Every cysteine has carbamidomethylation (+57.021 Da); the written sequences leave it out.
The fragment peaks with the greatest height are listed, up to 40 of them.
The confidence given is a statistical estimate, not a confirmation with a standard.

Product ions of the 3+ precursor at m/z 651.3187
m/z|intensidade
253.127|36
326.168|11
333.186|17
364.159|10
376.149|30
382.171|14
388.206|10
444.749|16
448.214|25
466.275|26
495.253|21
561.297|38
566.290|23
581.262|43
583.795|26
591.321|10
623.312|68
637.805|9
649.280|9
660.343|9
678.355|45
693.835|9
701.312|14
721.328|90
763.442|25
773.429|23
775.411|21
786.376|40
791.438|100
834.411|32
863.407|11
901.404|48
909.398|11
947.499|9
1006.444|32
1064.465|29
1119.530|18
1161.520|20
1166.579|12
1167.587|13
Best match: LSIM[Oxidation]SIENCPLSHLPPQ, 0.85; alternatively something unlisted, 0.15
Modifications: oxidation on M4 | Molecular formula: C84H138N22O27S2 | Calculated mass: 1950.9543 Da | Matched intensity: 25% | Bonds covered: 4 of 16 | From protein: Leucine-rich repeat protein SHOC-2 (SHOC2, Q9UQ13) | Protein positions: 543-559 | Precursor neutral mass: 1950.934 Da | Order taken from the database: L1-C9, H13-Q17
Peak identities:
444.749 y(8)²⁺
591.321 y(5)
660.343 y(6)-H2O
678.355 y(6)
693.835 y(12)-H2O²⁺
773.429 y(7)-H2O
791.438 y(7)
1064.465 b(9)
1161.520 b(10)

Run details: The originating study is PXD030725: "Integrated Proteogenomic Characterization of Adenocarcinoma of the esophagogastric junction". The sample was sourced from Homo sapiens. Recorded for this sample: material: esophagogastric junction tissue. The protease here was trypsin. Mass spectrometer used: autoflex.